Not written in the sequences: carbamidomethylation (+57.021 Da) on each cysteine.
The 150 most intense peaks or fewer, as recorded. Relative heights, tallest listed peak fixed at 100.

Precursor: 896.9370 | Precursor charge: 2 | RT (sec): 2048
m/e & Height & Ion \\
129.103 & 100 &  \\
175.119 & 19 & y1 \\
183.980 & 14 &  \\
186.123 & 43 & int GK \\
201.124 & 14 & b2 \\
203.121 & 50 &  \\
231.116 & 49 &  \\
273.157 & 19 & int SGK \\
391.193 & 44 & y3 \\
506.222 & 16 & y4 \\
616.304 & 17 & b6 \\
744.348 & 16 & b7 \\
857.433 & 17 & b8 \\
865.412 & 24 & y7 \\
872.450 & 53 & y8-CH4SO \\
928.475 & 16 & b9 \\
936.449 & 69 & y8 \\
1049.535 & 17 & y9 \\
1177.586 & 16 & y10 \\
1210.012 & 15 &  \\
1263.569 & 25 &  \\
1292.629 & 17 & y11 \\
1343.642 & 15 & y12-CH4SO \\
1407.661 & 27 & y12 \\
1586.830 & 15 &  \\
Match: ISGKDDQIALM(ox)VDSER
Confidence in the match: 0.90
Mods: oxidation on M11; Molecular formula: C73H125N21O29S; Calculated mass: 1791.8673 Da; Bonds covered: 10 of 15; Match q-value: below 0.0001; Precursor neutral mass: 1791.859 Da; Residues whose order the peaks leave open: I1-S2, G3-K4, L10-V12, S14-E15

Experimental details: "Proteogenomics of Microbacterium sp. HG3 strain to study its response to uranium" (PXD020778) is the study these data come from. Sample species: Microbacterium sp. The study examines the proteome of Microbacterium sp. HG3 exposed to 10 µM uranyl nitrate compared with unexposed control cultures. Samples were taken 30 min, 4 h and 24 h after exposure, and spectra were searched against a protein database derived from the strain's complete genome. Digested with trypsin. Recorded on Q Exactive HF.